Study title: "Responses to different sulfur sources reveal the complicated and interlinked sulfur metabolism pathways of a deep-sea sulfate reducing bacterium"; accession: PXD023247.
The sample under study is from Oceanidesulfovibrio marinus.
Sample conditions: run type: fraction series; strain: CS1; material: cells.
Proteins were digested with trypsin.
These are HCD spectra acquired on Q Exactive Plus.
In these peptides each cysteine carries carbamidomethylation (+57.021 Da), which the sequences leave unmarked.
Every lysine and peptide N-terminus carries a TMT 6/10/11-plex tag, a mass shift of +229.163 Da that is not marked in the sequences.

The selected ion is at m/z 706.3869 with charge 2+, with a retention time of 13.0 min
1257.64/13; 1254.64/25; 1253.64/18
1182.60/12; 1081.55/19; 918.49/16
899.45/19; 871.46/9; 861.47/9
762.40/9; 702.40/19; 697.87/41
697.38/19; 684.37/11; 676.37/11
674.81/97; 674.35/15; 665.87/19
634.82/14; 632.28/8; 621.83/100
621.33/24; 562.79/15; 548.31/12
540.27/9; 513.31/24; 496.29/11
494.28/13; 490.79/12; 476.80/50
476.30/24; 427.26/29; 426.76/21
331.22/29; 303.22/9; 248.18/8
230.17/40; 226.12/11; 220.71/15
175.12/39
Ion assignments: [(175.12, "y1"), (513.31, "y4"), (861.47, "y7"), (918.49, "y8"), (1081.55, "y9"), (331.22, "b1"), (494.28, "b2"), (762.40, "b5"), (899.45, "b6"), (562.79, "b8²⁺"), (496.29, "y4-NH3"), (303.22, "a1"), (871.46, "a6"), (697.38, "precursor-H2O²⁺"), (697.87, "precursor-NH3²⁺"), (230.17, "whole tag")]
Leading candidate: TYGPNHPQIR (confidence 99%)
PTMs: only the fixed ones; Formula: C60[13C]4H99N18[15N]O17; Calculated monoisotopic mass: 1410.7571 Da; Precursor error: +1.5 ppm; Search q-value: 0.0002; Protein: Polysaccharide biosynthesis tyrosine autokinase (E8L03_20185, A0ABX6NK86); Order taken from the database: P4-N5, P7-Q8